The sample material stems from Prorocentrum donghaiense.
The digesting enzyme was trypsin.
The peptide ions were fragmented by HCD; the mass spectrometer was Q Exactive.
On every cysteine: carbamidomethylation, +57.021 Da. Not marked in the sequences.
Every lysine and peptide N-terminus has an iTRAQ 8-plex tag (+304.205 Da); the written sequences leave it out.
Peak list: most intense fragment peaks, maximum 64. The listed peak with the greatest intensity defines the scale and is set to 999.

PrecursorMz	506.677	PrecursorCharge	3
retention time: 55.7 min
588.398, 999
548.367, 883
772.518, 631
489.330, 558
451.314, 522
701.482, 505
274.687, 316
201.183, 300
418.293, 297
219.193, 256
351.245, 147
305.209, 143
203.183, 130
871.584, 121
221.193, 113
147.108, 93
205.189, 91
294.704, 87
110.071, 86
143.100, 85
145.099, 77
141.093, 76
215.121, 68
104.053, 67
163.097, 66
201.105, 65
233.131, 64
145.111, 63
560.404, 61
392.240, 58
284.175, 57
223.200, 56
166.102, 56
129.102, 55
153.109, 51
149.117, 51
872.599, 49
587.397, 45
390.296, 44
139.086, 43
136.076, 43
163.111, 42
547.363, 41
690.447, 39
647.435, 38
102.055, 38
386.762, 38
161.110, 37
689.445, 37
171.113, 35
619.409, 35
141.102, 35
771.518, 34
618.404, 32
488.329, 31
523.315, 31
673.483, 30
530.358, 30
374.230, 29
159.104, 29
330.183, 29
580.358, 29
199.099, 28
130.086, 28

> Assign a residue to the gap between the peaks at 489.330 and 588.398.
The residue matching the gap of 99.068 is valine (V), residue mass 99.068.

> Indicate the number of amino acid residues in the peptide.
The peptide has 9 residues.

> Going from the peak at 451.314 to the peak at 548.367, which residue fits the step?
The distance between the peaks is 97.053, which fits the residue mass of proline (P), 97.053.

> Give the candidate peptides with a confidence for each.
LAVLAVVPK (confidence 99%)

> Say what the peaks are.
171.113 -> int. AV, 274.687 -> y2(2+), 305.209 -> intact tag, 390.296 -> a1, 418.293 -> b1, 451.314 -> y1, 489.330 -> b2, 530.358 -> y2-H2O, 548.367 -> y2, 560.404 -> a3, 588.398 -> b3, 647.435 -> y3, 673.483 -> a4, 701.482 -> b4, 772.518 -> b5, 871.584 -> b6